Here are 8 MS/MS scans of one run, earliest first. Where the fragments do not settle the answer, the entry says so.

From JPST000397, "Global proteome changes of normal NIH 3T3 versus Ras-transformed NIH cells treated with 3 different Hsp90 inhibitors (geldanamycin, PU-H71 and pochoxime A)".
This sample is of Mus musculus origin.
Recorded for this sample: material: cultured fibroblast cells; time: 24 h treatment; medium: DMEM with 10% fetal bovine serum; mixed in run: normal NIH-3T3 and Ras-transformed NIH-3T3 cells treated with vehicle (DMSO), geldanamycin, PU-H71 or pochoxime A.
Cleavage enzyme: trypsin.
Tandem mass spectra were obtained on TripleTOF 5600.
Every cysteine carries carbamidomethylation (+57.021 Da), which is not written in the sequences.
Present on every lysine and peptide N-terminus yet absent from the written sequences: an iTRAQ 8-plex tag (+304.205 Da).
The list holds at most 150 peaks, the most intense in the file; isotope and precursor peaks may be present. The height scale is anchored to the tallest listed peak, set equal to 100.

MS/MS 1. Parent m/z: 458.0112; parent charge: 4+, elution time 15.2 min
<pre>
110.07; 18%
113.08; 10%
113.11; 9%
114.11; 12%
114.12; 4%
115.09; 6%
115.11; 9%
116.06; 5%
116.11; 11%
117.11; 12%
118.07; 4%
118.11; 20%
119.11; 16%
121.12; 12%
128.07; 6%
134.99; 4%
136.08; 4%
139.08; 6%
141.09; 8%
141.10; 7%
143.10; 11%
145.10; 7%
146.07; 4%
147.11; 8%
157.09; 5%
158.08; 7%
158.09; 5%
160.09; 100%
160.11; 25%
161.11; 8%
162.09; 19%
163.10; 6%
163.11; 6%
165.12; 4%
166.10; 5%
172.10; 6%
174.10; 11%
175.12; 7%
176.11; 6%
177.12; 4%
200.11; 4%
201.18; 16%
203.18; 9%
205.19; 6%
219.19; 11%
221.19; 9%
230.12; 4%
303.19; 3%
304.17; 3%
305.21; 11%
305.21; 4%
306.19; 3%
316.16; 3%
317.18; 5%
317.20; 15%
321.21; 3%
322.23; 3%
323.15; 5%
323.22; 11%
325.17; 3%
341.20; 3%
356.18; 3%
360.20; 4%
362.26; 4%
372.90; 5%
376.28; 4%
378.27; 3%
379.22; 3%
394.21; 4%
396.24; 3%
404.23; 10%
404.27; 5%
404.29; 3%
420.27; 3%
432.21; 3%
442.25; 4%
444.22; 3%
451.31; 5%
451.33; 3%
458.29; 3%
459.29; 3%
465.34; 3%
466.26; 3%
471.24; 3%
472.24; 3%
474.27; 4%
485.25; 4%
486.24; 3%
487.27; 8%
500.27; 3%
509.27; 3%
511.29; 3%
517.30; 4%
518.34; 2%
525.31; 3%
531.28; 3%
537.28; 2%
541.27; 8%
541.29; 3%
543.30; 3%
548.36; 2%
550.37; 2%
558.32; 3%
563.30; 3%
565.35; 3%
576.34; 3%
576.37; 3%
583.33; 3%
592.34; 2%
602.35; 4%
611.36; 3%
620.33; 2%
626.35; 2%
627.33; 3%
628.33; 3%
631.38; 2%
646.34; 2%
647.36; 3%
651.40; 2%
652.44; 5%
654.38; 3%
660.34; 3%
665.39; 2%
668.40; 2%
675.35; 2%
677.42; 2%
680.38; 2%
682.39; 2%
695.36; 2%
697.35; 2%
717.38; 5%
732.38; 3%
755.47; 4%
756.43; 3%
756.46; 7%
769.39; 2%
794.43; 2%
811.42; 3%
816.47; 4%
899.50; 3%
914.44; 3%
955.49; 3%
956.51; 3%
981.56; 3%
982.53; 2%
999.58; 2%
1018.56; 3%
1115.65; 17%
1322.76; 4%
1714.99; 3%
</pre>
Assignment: LAQGHTTVAELTQR, 0.90
Species: Mus musculus
Order taken from the database: A2-H5, T12-Q13
Fragment annotation: 118.11 = tag reporter | 110.07 = H immonium | 119.11 = tag reporter | 114.11 = tag reporter | 117.11 = tag reporter | 121.12 = tag reporter | 116.11 = tag reporter | 404.23 = y3 | 113.11 = tag reporter | 115.11 = tag reporter | 175.12 = y1 | 717.38 = y6 | 158.09 = y1-NH3 | 305.21 = cleaved tag | 816.47 = y7 | 114.12 = tag reporter | 517.30 = y4 | 899.50 = y8-H2O | 1018.56 = y9 | 471.24 = y13^3+ | 583.33 = b9-H2O^2+ | 794.43 = b5-NH3 | 592.34 = b9^2+ | 646.34 = y5

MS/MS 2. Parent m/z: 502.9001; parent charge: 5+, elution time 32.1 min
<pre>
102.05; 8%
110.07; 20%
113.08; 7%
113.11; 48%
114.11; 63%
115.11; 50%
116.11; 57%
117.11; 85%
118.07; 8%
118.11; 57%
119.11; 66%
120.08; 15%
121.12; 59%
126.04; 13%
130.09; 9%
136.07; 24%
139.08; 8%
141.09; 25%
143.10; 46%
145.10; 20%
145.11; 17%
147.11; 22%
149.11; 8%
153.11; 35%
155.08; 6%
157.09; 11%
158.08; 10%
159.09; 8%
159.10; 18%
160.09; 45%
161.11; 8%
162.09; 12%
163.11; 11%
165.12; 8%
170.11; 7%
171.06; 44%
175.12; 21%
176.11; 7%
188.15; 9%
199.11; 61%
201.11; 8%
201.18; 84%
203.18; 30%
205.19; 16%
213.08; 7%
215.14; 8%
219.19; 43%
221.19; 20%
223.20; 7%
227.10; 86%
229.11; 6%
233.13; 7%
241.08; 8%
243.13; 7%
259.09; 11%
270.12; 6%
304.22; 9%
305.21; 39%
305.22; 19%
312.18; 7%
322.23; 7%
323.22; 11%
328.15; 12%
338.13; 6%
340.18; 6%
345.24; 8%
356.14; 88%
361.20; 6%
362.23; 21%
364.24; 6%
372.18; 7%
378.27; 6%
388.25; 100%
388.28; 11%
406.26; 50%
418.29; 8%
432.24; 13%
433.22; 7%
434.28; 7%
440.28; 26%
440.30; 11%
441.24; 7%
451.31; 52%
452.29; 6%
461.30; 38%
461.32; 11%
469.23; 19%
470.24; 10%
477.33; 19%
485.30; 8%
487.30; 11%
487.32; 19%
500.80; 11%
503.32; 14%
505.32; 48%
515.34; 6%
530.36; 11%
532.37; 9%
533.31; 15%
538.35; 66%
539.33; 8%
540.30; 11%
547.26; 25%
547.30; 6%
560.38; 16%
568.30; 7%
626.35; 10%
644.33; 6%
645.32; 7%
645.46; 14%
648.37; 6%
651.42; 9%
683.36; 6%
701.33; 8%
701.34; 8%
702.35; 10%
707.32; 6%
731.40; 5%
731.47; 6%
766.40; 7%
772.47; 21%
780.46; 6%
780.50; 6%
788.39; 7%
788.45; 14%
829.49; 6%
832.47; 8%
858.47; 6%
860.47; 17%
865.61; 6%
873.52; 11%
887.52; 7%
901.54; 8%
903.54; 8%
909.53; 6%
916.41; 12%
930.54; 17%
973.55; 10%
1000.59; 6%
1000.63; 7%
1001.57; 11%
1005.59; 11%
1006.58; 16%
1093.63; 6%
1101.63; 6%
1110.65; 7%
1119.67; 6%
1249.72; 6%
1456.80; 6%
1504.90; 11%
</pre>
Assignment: TVPEELVKPEELSK, 0.99
Species: Mus musculus
Order taken from the database: P3-E5, V7-K8
Fragment annotation: 117.11 = tag reporter | 119.11 = tag reporter | 538.35 = y2 | 114.11 = tag reporter | 121.12 = tag reporter | 116.11 = tag reporter | 118.11 = tag reporter | 451.31 = y1 | 115.11 = tag reporter | 406.26 = b1 | 113.11 = tag reporter | 505.32 = b2 | 477.33 = a2 | 487.32 = b2-H2O | 860.47 = b5 | 930.54 = b11^2+ | 1006.58 = y6 | 1504.90 = b8 | 973.55 = b6 | 651.42 = y3 | 102.05 = E immonium | 832.47 = a5 | 378.27 = a1 | 909.53 = y5 | 780.46 = y4

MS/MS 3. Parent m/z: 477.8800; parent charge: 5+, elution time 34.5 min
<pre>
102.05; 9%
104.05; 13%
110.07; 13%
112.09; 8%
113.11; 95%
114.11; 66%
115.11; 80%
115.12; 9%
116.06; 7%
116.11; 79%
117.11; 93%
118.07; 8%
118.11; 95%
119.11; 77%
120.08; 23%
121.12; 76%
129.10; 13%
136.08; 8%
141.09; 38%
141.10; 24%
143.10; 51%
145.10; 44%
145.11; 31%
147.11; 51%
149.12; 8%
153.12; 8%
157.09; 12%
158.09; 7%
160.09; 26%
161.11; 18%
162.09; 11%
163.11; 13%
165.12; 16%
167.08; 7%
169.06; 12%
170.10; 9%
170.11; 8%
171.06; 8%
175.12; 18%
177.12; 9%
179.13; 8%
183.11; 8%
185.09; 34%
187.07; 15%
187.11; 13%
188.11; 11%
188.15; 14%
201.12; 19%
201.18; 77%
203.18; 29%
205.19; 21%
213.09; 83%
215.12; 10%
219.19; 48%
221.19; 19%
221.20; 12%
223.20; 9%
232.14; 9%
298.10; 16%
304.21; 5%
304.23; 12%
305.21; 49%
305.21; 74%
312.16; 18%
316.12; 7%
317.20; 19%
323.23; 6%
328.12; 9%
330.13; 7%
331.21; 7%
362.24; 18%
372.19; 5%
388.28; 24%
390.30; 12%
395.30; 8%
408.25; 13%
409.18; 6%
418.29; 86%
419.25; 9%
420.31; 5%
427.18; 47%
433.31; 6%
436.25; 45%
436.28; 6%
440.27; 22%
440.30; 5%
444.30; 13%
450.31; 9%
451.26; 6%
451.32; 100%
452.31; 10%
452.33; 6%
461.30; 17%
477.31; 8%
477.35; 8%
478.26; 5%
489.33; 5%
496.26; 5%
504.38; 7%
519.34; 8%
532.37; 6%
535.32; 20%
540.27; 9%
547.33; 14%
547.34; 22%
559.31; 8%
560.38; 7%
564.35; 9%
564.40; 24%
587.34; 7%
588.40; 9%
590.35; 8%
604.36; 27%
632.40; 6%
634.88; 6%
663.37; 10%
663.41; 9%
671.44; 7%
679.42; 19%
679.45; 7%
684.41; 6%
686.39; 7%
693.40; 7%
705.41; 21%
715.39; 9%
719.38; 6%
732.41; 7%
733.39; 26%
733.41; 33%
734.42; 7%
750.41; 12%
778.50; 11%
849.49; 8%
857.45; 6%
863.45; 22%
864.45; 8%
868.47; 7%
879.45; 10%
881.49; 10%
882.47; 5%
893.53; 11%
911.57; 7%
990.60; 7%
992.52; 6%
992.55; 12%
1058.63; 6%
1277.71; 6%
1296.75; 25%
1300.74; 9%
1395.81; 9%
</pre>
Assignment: IEGEMKVPDVDIK, 0.99
Species: Mus musculus
Order taken from the database: M5-K6
Fragment annotation: 451.32 = y1 | 113.11 = tag reporter | 118.11 = tag reporter | 117.11 = tag reporter | 418.29 = b1 | 115.11 = tag reporter | 116.11 = tag reporter | 119.11 = tag reporter | 121.12 = tag reporter | 114.11 = tag reporter | 733.41 = b4 | 604.36 = b3 | 1296.75 = b6 | 564.40 = y2 | 547.34 = b2 | 705.41 = a4 | 679.42 = y3 | 390.30 = a1 | 893.53 = y5 | 778.50 = y4 | 115.12 = tag reporter | 715.39 = b4-H2O | 1395.81 = b7 | 519.34 = a2 | 331.21 = y3-H2O^2+ | 433.31 = y1-H2O

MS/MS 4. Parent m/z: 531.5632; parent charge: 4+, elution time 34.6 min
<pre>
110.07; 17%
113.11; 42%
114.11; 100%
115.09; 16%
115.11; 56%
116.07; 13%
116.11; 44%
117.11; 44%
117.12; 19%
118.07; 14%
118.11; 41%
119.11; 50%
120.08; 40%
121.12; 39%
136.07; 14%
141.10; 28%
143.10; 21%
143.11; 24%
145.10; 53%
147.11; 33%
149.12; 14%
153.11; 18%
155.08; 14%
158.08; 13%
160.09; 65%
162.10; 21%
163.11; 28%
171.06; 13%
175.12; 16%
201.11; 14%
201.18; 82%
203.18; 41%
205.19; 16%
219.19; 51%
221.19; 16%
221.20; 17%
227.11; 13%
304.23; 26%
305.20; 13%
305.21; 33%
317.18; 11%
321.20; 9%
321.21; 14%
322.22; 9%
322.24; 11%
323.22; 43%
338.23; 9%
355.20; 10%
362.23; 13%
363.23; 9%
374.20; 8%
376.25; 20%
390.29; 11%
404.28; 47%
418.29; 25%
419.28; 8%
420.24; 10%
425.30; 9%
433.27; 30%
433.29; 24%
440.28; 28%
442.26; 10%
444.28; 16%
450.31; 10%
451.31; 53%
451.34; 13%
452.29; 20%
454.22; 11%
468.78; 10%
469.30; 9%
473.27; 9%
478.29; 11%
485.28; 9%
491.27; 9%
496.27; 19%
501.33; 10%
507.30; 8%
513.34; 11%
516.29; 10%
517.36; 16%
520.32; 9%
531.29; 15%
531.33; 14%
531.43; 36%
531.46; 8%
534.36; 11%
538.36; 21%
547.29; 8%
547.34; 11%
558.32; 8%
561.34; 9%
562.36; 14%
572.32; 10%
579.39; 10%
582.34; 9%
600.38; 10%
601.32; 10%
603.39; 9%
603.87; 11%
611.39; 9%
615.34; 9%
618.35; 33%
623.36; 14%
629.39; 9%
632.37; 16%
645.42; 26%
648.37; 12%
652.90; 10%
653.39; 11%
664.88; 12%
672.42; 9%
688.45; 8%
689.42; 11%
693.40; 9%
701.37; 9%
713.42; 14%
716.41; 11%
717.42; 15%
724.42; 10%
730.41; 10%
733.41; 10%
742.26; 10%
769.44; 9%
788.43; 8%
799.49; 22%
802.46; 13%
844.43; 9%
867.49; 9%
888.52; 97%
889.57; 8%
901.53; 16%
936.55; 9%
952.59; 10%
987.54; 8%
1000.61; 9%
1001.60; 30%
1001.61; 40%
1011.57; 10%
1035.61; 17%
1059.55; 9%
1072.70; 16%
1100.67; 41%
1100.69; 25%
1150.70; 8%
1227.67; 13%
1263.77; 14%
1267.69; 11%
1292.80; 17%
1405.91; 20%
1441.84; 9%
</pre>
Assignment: RLAQDLVVEAADSK, 0.99
Species: Mus musculus
Order taken from the database: R1-A3, Q4-D5, E9-A10
Fragment annotation: 114.11 = tag reporter | 888.52 = b5 | 115.11 = tag reporter | 451.31 = y1 | 119.11 = tag reporter | 117.11 = tag reporter | 116.11 = tag reporter | 323.22 = b3^2+ | 113.11 = tag reporter | 118.11 = tag reporter | 1100.67 = b7 | 1001.61 = b6 | 121.12 = tag reporter | 305.21 = cleaved tag | 618.35 = y9^2+ | 538.36 = y2 | 117.12 = tag reporter | 653.39 = y3 | 600.38 = b8^2+ | 724.42 = y4

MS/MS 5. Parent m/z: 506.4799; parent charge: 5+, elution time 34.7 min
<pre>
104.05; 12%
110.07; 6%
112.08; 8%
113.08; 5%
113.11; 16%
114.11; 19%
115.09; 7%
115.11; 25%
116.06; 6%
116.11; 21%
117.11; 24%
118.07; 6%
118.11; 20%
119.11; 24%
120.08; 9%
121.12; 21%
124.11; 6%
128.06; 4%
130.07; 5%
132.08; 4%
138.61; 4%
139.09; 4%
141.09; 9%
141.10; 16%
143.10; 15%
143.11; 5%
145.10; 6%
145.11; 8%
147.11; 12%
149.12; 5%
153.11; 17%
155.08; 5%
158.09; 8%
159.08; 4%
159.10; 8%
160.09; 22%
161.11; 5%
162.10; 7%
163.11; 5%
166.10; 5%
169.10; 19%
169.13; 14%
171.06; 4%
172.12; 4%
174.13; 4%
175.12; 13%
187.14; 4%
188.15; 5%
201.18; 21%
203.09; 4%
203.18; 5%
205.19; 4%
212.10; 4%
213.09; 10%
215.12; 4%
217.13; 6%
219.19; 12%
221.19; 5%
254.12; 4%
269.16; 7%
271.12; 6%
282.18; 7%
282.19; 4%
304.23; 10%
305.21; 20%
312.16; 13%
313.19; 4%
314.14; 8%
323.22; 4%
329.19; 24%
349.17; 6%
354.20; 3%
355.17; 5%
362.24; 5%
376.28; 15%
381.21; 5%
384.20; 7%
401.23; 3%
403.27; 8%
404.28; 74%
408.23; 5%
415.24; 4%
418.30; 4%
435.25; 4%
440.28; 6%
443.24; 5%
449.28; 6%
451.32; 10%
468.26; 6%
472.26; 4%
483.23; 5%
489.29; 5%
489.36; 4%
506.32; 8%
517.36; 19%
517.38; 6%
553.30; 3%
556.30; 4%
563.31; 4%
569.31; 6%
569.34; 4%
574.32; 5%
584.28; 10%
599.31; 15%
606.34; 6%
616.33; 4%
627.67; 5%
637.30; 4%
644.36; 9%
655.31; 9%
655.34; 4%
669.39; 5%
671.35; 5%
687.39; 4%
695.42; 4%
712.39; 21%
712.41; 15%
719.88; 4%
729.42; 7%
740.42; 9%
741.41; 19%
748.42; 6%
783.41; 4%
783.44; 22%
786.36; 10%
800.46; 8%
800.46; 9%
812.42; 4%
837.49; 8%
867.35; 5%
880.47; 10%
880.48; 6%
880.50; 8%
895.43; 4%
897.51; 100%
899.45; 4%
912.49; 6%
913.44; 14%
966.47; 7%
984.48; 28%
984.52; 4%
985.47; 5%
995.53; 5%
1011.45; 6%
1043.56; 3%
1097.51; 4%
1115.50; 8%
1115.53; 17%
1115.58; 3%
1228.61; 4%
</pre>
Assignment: VLMATNRPDTLDPALMRPGR, 0.99
Species: Mus musculus
Order taken from the database: A4-R7, D9-T10, L11-D12, M16-R17, P18-G19
Fragment annotation: 897.51 = y8 | 404.28 = b1 | 115.11 = tag reporter | 329.19 = y3 | 119.11 = tag reporter | 117.11 = tag reporter | 783.44 = y7-NH3 | 116.11 = tag reporter | 712.39 = y6-NH3 | 121.12 = tag reporter | 118.11 = tag reporter | 305.21 = cleaved tag | 517.36 = b2 | 114.11 = tag reporter | 113.11 = tag reporter | 599.31 = y5-NH3 | 376.28 = a1 | 175.12 = y1 | 312.16 = y3-NH3 | 104.05 = M immonium | 158.09 = y1-NH3 | 800.46 = y7 | 314.14 = internal-PDT | 729.42 = y6 | 880.48 = y8-NH3 | 468.26 = y4-NH3 | 627.67 = y17^3+ | 671.35 = y12^2+ | 443.24 = internal-ATNR | 483.23 = internal-NRPD | 995.53 = y9-NH3 | 489.36 = a2 | 616.33 = y5 | 719.88 = y13^2+ | 563.31 = y10^2+ | 215.12 = y2-NH3 | 401.23 = internal-LMR

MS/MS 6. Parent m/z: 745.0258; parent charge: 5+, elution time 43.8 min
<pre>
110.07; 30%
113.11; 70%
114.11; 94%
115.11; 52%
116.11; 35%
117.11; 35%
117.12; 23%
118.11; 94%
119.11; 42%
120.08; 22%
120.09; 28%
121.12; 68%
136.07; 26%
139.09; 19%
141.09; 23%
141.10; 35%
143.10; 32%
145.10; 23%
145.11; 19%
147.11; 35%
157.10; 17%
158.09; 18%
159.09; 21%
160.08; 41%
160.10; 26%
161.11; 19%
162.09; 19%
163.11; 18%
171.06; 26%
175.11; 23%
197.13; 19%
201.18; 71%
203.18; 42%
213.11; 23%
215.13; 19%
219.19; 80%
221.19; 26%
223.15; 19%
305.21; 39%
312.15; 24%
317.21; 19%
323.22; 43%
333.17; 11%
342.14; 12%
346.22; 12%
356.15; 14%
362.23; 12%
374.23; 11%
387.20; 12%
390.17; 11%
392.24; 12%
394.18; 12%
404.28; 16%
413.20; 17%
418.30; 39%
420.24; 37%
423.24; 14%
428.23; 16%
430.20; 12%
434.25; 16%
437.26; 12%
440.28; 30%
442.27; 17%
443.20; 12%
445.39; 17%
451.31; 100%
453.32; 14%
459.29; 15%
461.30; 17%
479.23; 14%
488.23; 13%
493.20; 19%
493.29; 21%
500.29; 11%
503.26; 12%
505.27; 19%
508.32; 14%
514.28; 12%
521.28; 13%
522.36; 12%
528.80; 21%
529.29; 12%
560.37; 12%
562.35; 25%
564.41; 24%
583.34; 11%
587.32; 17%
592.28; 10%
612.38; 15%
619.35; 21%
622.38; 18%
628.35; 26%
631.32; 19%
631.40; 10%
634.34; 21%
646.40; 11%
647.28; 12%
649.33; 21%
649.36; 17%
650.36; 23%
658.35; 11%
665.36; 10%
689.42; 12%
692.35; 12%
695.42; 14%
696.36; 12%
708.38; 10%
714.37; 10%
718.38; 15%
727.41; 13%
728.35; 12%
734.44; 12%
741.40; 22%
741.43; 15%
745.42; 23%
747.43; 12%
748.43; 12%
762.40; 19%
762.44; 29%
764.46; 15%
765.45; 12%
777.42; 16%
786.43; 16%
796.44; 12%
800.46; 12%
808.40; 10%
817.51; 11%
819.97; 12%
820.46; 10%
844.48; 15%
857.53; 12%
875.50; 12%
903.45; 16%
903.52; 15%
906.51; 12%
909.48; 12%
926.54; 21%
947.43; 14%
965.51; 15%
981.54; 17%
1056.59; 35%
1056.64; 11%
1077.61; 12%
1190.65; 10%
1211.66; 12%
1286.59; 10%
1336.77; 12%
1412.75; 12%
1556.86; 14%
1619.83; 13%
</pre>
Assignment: DTQLITVDEKLDITTLTGVPEEHIK, 0.65; else LGPSDYFGEIALLMNRPRAATVVARGPLK, 0.05
More than one sequence is compatible with the scan.
Fragment annotation, assuming the first: 451.31 = y1 | 114.11 = tag reporter | 118.11 = tag reporter | 113.11 = tag reporter | 121.12 = tag reporter | 115.11 = tag reporter | 119.11 = tag reporter | 305.21 = cleaved tag | 420.24 = b1 | 117.11 = tag reporter | 116.11 = tag reporter | 1056.59 = y6 | 110.07 = H immonium | 762.44 = b4 | 564.41 = y2 | 117.12 = tag reporter | 493.29 = a2 | 528.80 = y6^2+ | 631.32 = b3-H2O | 649.36 = b3 | 981.54 = b12-H2O^2+ | 741.43 = prec-H2O^5+ | 844.48 = y17^3+ | 521.28 = b2 | 392.24 = a1 | 875.50 = b5 | 1190.65 = b8

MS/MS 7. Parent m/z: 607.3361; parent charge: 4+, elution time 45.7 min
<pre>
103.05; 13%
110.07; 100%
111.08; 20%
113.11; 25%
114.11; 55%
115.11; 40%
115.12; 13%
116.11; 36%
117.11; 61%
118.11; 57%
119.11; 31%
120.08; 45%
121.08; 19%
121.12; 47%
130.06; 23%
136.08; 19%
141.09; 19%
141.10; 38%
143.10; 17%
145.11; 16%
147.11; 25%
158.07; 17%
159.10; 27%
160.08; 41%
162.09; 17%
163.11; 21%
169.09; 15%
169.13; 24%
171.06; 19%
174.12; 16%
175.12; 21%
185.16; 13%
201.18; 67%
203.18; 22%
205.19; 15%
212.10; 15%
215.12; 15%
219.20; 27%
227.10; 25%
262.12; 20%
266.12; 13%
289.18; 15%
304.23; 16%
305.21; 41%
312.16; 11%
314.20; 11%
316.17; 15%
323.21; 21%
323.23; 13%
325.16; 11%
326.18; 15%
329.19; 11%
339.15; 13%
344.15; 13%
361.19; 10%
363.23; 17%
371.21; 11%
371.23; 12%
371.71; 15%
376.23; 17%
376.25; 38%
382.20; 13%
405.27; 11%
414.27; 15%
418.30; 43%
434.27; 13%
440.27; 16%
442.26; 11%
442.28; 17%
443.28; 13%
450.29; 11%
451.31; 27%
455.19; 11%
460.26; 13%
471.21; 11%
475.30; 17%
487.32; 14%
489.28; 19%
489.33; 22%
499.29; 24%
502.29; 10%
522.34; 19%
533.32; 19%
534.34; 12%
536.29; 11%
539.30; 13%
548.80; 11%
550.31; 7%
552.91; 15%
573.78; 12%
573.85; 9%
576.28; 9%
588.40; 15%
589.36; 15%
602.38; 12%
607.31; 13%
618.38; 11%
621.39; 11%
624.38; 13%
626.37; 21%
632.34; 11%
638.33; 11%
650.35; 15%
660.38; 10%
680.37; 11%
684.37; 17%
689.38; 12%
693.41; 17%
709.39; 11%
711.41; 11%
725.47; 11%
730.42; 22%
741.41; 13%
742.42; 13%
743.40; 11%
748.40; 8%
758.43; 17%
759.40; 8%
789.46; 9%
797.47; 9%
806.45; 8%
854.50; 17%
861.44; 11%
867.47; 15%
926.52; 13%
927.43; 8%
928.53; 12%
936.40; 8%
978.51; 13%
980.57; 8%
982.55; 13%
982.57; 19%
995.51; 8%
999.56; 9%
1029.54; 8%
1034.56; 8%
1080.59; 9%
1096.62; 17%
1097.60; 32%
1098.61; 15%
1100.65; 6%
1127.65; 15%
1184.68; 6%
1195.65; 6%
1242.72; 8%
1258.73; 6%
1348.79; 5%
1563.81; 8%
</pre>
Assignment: ALVHSMQIDFIHQLVQSR, 0.99
Species: Mus musculus
Order taken from the database: S5-Q7, Q13-L14, V15-R18
Fragment annotation: 110.07 = H immonium | 117.11 = tag reporter | 118.11 = tag reporter | 114.11 = tag reporter | 121.12 = tag reporter | 115.11 = tag reporter | 376.25 = b1 | 116.11 = tag reporter | 119.11 = tag reporter | 113.11 = tag reporter | 730.42 = y6 | 489.33 = b2 | 489.28 = y4 | 363.23 = b4^2+ | 684.37 = y17^3+ | 1127.65 = y9 | 588.40 = b3 | 867.47 = y7 | 650.35 = b9^2+ | 115.12 = tag reporter | 536.29 = b7^2+ | 725.47 = b4 | 980.57 = y8 | 1184.68 = b8

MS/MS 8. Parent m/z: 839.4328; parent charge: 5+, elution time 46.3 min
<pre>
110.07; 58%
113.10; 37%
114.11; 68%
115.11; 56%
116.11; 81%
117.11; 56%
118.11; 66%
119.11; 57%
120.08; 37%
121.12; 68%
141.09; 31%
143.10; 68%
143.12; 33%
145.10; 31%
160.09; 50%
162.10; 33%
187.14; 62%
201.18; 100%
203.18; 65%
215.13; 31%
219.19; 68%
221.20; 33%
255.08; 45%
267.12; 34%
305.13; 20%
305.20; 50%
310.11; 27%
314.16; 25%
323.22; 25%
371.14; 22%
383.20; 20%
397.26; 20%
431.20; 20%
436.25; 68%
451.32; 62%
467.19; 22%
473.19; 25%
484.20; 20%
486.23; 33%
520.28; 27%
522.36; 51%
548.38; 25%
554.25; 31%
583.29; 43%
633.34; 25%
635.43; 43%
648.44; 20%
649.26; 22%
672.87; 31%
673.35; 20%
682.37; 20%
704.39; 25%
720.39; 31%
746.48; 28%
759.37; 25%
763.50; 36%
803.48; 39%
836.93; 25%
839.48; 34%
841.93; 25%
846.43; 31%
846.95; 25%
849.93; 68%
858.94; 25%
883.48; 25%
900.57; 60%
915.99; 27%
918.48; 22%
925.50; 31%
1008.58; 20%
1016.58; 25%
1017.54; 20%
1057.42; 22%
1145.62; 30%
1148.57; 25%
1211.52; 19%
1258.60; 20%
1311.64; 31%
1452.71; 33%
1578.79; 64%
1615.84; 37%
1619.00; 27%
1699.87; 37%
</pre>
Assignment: MM(+15.99)VDKDGDVTITNDGATILSMMDVDHQIAK, 0.80; else M(+15.99)MVDKDGDVTITNDGATILSMMDVDHQIAK, 0.10
The site of the modification is ambiguous.
Species: Mus musculus
Fragment annotation, assuming the first: 116.11 = tag reporter | 121.12 = tag reporter | 114.11 = tag reporter | 436.25 = b1 | 849.93 = b10-H2O^2+ | 118.11 = tag reporter | 1578.79 = y11 | 451.32 = y1 | 900.57 = y5 | 119.11 = tag reporter | 117.11 = tag reporter | 115.11 = tag reporter | 522.36 = y2 | 583.29 = b2 | 635.43 = y3 | 113.10 = tag reporter | 1615.84 = b9 | 1699.87 = b10-NH3 | 763.50 = y4 | 672.87 = b6^2+ | 846.43 = y12^2+ | 746.48 = y4-NH3 | 858.94 = b10^2+ | 467.19 = internal-DVDH | 1017.54 = y16^2+